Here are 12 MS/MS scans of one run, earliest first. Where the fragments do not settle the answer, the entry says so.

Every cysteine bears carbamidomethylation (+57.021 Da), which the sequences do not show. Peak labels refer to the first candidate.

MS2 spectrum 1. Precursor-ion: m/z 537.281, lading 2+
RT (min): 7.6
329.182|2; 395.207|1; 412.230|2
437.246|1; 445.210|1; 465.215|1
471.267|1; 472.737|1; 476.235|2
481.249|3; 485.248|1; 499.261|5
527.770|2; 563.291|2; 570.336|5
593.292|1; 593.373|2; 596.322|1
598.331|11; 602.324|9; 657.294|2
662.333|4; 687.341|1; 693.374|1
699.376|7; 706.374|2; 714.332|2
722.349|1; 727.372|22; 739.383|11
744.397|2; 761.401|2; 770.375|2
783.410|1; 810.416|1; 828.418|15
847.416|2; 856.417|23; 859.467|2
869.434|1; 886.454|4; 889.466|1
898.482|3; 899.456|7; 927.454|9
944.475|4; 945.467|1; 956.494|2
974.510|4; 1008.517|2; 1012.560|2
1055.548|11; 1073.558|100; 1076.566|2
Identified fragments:
y3-H2O+	329.182
b3-NH3+	395.207
b3+	412.230
a4+	471.267
y4+	476.235
b4-H2O+	481.249
b4+	499.261
a5+	570.336
b5+	598.331
y6+	662.333
a6+	699.376
b6+	727.372
y7+	761.401
a7+	828.418
b7+	856.417
y8+	889.466
a8+	899.456
b8+	927.454
parent+	1073.558
Leading candidate: (+27.99)-RQVSVEEAK
Match confidence: 85%
Theoretical neutral mass: 1072.5513 Da | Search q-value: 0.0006 | Species: Mus musculus

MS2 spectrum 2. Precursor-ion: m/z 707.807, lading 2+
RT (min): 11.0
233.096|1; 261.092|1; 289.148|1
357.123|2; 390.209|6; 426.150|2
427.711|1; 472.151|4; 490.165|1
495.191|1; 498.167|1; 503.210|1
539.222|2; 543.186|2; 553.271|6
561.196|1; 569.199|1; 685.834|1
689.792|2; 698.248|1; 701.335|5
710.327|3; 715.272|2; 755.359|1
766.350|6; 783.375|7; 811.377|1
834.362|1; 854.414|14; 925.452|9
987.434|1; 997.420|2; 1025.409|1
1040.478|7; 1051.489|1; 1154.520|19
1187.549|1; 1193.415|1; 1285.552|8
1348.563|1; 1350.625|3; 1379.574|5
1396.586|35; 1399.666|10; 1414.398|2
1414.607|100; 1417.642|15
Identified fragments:
a2+	233.096
b2+	261.092
b3-H2O+	357.123
y3+	390.209
y7++	427.711
b4-H2O+	472.151
b4+	490.165
b5-H2O+	543.186
y4+	553.271
b5+	561.196
b7-NH3+	698.248
b7+	715.272
y6-NH3+	766.350
y6+	783.375
y7+	854.414
y8+	925.452
b9+	1025.409
y9+	1040.478
y10+	1154.520
y11+	1285.552
parent+	1414.607
Leading candidate: EMNDAAT(-18.01)FYTNR
Match confidence: 90%
Theoretical neutral mass: 1413.5983 Da | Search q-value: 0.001 | Species: Mus musculus

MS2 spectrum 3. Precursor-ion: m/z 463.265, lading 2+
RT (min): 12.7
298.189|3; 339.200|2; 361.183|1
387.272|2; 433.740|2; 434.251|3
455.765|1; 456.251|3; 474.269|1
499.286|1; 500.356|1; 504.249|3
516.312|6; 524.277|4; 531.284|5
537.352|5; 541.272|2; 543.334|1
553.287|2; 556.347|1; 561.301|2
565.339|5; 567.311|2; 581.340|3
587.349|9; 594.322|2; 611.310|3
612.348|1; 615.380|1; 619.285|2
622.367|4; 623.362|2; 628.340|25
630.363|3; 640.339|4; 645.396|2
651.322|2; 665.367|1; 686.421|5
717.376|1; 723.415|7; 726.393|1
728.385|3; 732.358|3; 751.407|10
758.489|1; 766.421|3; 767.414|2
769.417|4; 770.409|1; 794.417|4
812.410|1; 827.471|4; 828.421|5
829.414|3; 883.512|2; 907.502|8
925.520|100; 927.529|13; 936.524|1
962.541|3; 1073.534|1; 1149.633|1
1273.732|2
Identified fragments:
b2+	298.189
y3+	361.183
b4-H2O+	434.251
y4-H2O+	456.251
y4+	474.269
y5+	531.284
a5+	537.352
b5+	565.339
y6-NH3+	611.310
b6+	622.367
y6+	628.340
a7+	723.415
b7+	751.407
y7-H2O+	766.421
y7-NH3+	767.414
parent+	925.520
Leading candidate: (+27.99)-LRPGLGER
Match confidence: 80%

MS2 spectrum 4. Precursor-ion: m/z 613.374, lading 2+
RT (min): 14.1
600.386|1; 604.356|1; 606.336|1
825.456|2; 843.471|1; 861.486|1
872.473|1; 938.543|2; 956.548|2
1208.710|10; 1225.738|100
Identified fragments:
y6+	600.386
parent-H2O++	604.356
b8+	825.456
y8+	843.471
b9+	938.543
y9+	956.548
parent+	1225.738
Leading candidate: RIINEGAAILR
Match confidence: 90%
Theoretical neutral mass: 1224.7303 Da | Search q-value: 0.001 | Species: Mus musculus

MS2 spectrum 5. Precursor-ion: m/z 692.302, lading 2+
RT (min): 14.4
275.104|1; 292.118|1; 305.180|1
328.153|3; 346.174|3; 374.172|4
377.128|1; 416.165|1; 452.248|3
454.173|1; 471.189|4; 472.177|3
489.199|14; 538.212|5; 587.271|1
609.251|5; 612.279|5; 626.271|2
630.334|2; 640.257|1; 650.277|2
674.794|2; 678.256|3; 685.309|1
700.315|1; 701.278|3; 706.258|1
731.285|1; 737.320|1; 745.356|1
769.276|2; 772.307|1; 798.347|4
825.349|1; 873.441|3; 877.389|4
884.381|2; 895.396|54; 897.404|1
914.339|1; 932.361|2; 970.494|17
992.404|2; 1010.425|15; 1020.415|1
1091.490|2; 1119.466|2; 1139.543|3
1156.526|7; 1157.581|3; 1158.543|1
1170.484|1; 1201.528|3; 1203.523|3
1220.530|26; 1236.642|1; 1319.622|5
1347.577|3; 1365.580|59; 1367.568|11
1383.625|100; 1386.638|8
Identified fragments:
b2+	275.104
y3+	305.180
a3+	346.174
b3+	374.172
y4+	452.248
b4-H2O+	471.189
b4-NH3+	472.177
b4+	489.199
y5+	612.279
internal-PDACFS	678.256
b6+	701.278
b7+	772.307
y7+	798.347
y8-H2O+	877.389
y8+	895.396
b8-H2O+	914.339
b8+	932.361
y9-H2O+	992.404
y9+	1010.425
y10-H2O+	1091.490
y11+	1220.530
Leading candidate: YQ(-17.03)VDPDACFSAK
Match confidence: 75%

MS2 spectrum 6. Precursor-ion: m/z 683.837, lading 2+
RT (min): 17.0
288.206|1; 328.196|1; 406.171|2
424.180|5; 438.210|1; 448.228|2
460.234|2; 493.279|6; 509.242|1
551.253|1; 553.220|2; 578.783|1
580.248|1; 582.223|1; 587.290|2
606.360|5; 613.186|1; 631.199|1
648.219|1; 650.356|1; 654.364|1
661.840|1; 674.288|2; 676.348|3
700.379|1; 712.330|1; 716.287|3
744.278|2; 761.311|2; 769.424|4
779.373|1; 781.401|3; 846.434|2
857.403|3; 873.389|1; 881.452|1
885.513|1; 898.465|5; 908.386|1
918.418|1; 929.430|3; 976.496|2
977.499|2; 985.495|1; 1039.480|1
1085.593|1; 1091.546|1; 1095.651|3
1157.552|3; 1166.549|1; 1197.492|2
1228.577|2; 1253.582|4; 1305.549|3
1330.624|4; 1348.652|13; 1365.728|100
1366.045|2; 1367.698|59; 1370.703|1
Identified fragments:
y3-H2O+	328.196
y4+	493.279
y5+	606.360
b7-NH3+	744.278
b7+	761.311
y6+	769.424
y7+	898.465
y10+	1166.549
y11+	1253.582
Leading candidate: LSD(-18.01)GNEYLFQAK
Match confidence: 30%
Also possible: LS(-18.01)DGNEYLFQAK - 5%
Localization is not certain.

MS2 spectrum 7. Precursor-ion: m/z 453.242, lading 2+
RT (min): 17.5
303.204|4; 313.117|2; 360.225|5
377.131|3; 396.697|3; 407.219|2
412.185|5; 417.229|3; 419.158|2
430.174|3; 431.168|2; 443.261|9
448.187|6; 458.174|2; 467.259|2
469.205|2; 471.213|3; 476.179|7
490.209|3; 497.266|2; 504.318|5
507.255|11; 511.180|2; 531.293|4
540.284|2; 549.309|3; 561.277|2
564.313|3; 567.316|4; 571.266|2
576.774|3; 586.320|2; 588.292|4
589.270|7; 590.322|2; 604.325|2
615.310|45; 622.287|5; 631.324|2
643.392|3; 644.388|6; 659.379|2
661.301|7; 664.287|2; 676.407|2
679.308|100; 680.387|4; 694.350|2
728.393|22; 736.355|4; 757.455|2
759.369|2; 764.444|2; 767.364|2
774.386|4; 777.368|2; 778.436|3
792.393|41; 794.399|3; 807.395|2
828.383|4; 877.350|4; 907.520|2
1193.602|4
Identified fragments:
y3+	303.204
y4+	360.225
y8++	396.697
internal-DM(+15.99)GV	419.158
y5-CH4SO+	443.261
y5+	507.255
y7-CH4SO+	615.310
y6+	622.287
y7-H2O+	661.301
y7+	679.308
y8-CH4SO+	728.393
b8+	759.369
y8-H2O+	774.386
y8+	792.393
Leading candidate: IIGDM(+15.99)GVGK
Match confidence: 99%
Theoretical neutral mass: 904.4688 Da | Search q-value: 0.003 | Species: Mus musculus

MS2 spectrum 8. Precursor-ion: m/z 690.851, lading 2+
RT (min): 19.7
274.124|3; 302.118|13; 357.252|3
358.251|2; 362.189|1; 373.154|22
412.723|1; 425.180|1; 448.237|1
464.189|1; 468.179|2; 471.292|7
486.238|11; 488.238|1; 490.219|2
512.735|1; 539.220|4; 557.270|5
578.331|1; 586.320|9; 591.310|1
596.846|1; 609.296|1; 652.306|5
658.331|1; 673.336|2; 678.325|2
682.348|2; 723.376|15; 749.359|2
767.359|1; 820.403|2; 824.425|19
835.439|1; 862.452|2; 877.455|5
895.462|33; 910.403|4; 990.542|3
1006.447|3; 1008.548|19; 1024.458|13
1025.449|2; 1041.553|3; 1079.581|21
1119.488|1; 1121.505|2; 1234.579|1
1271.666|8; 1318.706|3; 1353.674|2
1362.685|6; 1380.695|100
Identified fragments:
a2+	274.124
b2+	302.118
y3+	357.252
y6++	362.189
b3+	373.154
y7++	412.723
internal-ATHD	425.180
y8++	448.237
internal-HDNP	464.189
y4+	471.292
b4+	486.238
b9++	512.735
b5+	557.270
y5+	586.320
y11++	596.846
b11-NH3++	609.296
b6+	658.331
parent-NH3++	682.348
y6+	723.376
y7+	824.425
y8-H2O+	877.455
y8+	895.462
b8+	910.403
y9-H2O+	990.542
b9-H2O+	1006.447
y9+	1008.548
b9+	1024.458
y10+	1079.581
b10+	1121.505
b11+	1234.579
parent+	1380.695
Leading candidate: (+27.99)-CLALATHDNPLK
Match confidence: 90%
Theoretical neutral mass: 1379.6867 Da | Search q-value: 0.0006 | Species: Mus musculus

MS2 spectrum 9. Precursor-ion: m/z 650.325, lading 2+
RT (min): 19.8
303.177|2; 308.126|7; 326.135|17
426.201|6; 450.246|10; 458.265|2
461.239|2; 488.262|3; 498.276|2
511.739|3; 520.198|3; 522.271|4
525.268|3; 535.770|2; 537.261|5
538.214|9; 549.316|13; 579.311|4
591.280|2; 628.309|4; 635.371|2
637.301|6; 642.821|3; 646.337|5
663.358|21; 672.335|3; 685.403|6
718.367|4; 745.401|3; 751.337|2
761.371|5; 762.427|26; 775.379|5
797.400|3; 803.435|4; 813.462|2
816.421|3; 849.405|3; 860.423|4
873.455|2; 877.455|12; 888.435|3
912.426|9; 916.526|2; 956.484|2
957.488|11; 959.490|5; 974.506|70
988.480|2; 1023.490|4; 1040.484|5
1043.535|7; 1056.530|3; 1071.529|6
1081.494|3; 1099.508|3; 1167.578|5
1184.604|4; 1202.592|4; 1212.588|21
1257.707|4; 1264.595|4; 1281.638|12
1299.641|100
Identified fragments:
y2+	303.177
b3-H2O+	308.126
b3+	326.135
internal-PDVN	426.201
y3+	450.246
b5-H2O+	520.198
internal-PDVNV	525.268
b5+	538.214
y4+	549.316
y5-NH3+	646.337
y5+	663.358
internal-PDVNVF	672.335
y6-NH3+	745.401
y6+	762.427
y7-NH3+	860.423
y7+	877.455
y8-NH3+	957.488
y8+	974.506
y9+	1071.529
y10-NH3+	1167.578
y10+	1184.604
parent+	1299.641
Leading candidate: DLN(-17.03)PDVNVFQR
Match confidence: 75%

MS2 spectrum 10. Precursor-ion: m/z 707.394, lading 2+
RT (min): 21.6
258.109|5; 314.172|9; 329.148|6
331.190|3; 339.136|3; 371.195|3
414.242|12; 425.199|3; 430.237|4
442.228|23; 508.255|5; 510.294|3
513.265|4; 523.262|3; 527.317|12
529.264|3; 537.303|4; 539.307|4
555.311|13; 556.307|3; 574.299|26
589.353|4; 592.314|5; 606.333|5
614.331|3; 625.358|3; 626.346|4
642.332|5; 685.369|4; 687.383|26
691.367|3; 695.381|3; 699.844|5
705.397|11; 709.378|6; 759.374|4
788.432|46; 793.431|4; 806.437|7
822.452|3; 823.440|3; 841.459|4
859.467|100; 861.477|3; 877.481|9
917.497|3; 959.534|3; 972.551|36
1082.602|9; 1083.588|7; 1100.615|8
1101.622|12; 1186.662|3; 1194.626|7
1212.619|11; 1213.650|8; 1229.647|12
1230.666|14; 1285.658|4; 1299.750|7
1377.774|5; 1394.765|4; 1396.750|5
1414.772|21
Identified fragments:
internal-EQ	258.109
b3+	314.172
b4-NH3+	425.199
y8++	430.237
b4+	442.228
a5+	527.317
b5-H2O+	537.303
b5+	555.311
y5+	574.299
b6+	626.346
y12-NH3++	642.332
y6+	687.383
b7-H2O+	709.378
y7+	788.432
y8-H2O+	841.459
y8+	859.467
y9+	972.551
y10-H2O+	1082.602
y10-NH3+	1083.588
y10+	1100.615
y11-NH3+	1212.619
y11+	1229.647
Leading candidate: LAEQIATLCAT(-18.01)LK
Match confidence: 60%
Also possible: LAEQIAT(-18.01)LCATLK - 25%
Localization is not certain.
Species: Mus musculus

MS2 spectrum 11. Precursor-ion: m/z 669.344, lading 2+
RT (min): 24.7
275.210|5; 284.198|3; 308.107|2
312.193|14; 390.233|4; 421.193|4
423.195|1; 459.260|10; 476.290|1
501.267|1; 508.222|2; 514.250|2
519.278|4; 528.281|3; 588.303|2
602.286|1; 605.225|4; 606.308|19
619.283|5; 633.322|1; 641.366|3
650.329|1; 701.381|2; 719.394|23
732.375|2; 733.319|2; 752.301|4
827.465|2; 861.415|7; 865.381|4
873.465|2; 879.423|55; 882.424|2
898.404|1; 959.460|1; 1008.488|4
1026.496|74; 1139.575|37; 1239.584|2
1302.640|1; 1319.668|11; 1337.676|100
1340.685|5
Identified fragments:
y2+	275.210
a3+	284.198
internal-FC	308.107
b3+	312.193
y3+	390.233
internal-LFC	421.193
b4+	459.260
y4-H2O+	501.267
internal-FCLS	508.222
y4+	519.278
y5-H2O+	588.303
y5+	606.308
b5+	619.283
y6-H2O+	701.381
y6+	719.394
b6+	732.375
y7-H2O+	861.415
y7+	879.423
y8-H2O+	1008.488
y8+	1026.496
y9+	1139.575
parent+	1337.676
Leading candidate: (+27.99)-AVLFCLSEDKK
Match confidence: 90%
Theoretical neutral mass: 1336.6697 Da | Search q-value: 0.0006 | Species: Mus musculus

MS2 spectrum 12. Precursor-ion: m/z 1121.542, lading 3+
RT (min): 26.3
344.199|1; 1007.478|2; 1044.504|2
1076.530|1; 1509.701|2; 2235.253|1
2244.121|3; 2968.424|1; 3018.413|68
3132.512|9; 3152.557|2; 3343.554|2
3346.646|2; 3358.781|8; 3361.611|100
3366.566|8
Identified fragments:
b3+	344.199
y29+++	1044.504
y28++	1509.701
y28+	3018.413
parent+	3361.611
Leading candidate: MVIPGGIDVNTYLQKPSQGM(+15.99)TSADDFFQGTK as its M+1 isotope
Match confidence: 60%

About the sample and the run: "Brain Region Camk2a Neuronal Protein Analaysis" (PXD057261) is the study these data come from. Sample from Mus musculus. Brain tissue sonicated in urea/SDS lysis buffer, lipid and nucleic acid removal, pre-clearing, enrichment of azide-labelled proteins on DBCO agarose beads, digestion, desalting; nanoElute C18 25 cm, 32 min gradient, timsTOF Pro DDA-PASEF. Sample conditions: extract: BONCAT-labelled protein enrichment (DBCO beads). The proteins underwent trypsin digestion. Acquisition instrument: timsTOF Pro.